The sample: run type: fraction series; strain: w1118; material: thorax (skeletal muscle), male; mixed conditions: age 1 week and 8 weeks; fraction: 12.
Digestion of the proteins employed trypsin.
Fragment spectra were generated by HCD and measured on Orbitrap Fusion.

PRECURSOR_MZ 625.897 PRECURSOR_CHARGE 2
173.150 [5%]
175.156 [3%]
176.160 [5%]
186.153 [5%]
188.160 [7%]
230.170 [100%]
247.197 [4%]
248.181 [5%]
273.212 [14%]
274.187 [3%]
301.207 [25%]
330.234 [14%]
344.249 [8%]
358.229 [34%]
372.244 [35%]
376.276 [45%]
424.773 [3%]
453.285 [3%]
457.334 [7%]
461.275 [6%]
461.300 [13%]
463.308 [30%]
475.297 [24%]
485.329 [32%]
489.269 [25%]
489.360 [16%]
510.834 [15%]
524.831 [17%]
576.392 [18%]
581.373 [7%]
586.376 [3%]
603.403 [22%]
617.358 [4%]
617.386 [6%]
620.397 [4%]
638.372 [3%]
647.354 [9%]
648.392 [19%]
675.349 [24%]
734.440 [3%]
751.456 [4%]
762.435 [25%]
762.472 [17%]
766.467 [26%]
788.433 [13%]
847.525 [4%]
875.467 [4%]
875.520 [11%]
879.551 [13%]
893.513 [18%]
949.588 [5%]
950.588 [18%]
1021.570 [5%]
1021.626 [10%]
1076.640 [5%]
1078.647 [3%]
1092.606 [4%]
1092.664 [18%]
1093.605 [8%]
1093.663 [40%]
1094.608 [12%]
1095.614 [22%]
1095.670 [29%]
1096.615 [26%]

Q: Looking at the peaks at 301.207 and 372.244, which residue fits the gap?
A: A gap of 71.037 fits alanine (A), residue mass 71.037.

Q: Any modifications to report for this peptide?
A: Yes, the peptide is modified: a TMT 6/10/11-plex tag on the N-terminus and a TMT 6/10/11-plex tag on K7.

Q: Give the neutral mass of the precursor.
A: Neutral mass = 2 × (m/z − 1.00728) = 1249.779 Da.

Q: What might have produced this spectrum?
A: [TMT6plex]-AALYNLK[TMT6plex], 0.99

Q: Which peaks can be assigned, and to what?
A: 376.28 y1, 489.36 y2, 603.40 y3, 766.47 y4, 879.55 y5, 950.59 y6, 301.21 b1, 372.24 b2, 485.33 b3, 648.39 b4, 762.44 b5, 875.52 b6, 586.38 y3-NH3, 273.21 a1, 344.25 a2, 457.33 a3, 620.40 a4, 734.44 a5, 847.53 a6, 617.39 precursor-NH3++, 230.17 cleaved tag

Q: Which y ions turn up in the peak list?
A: y1, y2, y3, y4, y5 and y6.

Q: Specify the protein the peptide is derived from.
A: Eukaryotic translation initiation factor 2A (eIF2A, Q9VNX8), residues 315 to 321.

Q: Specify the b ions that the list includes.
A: b1, b2, b3, b4, b5 and b6.